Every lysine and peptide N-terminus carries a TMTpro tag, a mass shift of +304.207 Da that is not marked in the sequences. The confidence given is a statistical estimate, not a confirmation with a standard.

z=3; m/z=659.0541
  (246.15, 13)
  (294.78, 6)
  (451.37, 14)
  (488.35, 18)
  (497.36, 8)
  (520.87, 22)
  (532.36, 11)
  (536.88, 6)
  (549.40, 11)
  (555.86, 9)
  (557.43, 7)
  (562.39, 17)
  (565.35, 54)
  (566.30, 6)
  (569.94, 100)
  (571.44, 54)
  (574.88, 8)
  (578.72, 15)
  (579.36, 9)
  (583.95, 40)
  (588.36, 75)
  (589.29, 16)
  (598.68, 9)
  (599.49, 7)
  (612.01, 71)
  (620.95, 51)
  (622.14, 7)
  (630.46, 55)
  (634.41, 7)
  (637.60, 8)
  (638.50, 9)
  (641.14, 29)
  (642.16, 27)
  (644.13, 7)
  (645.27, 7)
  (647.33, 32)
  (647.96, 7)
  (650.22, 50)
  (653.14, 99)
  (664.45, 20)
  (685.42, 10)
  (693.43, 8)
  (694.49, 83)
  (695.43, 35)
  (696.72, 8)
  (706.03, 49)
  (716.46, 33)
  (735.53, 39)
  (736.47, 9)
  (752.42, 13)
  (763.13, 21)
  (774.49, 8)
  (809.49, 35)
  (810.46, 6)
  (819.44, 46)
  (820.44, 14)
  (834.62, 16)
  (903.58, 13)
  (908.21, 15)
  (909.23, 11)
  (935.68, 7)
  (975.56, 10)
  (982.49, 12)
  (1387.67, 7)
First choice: AEAVVEHTVAVNK
ID confidence: 99%
Modified residues: only the fixed ones; Monoisotopic mass: 1974.1395 Da; Precursor mass error: +0.5 ppm; Intensity explained: 38%; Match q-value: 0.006
Annotation:
451.37	y1
565.35	y2
664.45	y3
735.53	y4
834.62	y5
935.68	y6
536.88	y7^2+
774.49	b5
903.58	b6
520.87	b7^2+
571.44	b8^2+
620.95	b9^2+
706.03	b11^2+
763.13	b12^2+
562.39	b8-H2O^2+
612.01	b9-H2O^2+
653.14	precursor-H2O^3+
566.30	y2 iso1
736.47	y4 iso1

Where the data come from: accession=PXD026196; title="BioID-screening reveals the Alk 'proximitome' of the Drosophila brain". Derived from Drosophila melanogaster. Protein digestion was performed with trypsin. Spectra were acquired by CID fragmentation; the instrument was Orbitrap Fusion Lumos. Fragment masses are of low resolution, good to about 0.5 m/z.